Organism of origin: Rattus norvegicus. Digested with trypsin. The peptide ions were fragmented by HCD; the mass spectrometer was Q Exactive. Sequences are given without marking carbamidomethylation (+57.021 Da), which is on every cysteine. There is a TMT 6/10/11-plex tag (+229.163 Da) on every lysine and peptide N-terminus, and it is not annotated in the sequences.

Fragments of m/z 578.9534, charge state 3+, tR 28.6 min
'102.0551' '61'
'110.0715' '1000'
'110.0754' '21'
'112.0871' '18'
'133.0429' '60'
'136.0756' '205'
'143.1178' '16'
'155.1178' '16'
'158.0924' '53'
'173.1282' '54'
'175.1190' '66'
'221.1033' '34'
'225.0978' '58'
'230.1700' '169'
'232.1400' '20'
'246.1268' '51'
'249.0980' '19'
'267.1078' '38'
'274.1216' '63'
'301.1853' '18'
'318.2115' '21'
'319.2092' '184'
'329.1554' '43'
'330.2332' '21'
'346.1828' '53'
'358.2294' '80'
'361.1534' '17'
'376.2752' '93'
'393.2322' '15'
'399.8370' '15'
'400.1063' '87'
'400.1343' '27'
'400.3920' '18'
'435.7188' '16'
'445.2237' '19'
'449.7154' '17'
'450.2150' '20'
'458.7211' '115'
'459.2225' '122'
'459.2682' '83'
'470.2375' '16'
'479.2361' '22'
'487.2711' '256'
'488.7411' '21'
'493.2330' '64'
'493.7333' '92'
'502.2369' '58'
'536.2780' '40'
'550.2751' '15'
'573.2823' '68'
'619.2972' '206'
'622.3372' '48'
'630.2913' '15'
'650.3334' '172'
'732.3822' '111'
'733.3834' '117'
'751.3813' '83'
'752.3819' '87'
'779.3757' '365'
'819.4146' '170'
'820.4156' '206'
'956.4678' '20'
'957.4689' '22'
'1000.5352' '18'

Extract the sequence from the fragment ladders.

Precursor m/z = 578.9534, charge = 3+, neutral mass = 1733.838 Da.

With water plus a proton (19.018) as the starting point, the y ladder from the C-terminus reads:
y1 175.1190: +156.1012 = R
y2 232.1400: +57.0210 = G
y3 346.1828: +114.0428 = N
y4 459.2682: +113.0854 = L/I
y5 619.2972: +160.0290 = C(+57.02)
y6 732.3822: +113.0850 = L/I
y7 819.4146: +87.0324 = S
y8 956.4678: +137.0532 = H
From: last y ion; to: whole peptide (MH+); difference: 778.38 = a stretch of undetermined residues

b ladder (N-terminus first), start = proton (1.007):
b1 358.2294: +357.2221 = Q with the terminal +229.16
b2 487.2711: +129.0417 = E
b3 650.3334: +163.0623 = Y
b4 779.3757: +129.0423 = E

The peptide assignment is QEYEHSICINGR, for which the calculated mass is 1733.836 Da. Caveat: nothing in these steps tells L from I.

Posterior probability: 0.99
Peak identities:
mz,ion
102.06,immonium E
110.07,immonium H
112.09,immonium R-NH3
133.04,immonium C(cam)
136.08,immonium Y
158.09,y1-NH3
175.12,y1
225.10,internal-HS
230.17,intact tag
232.14,y2
246.13,internal-IC-CO
249.10,internal-EH-H2O
267.11,internal-EH
274.12,internal-IC
329.16,y3-NH3
330.23,a1
346.18,y3
358.23,b1
361.15,internal-SIC
449.72,b5-H2O^2
458.72,b5^2
459.22,b5^2 iso1
459.27,y4
487.27,b2
493.23,b6-H2O^2
502.24,b6^2
573.28,p-NH3^3
619.30,y5
622.34,a3
650.33,b3
732.38,y6
751.38,a4
779.38,b4
819.41,y7
956.47,y8
957.47,y8 iso1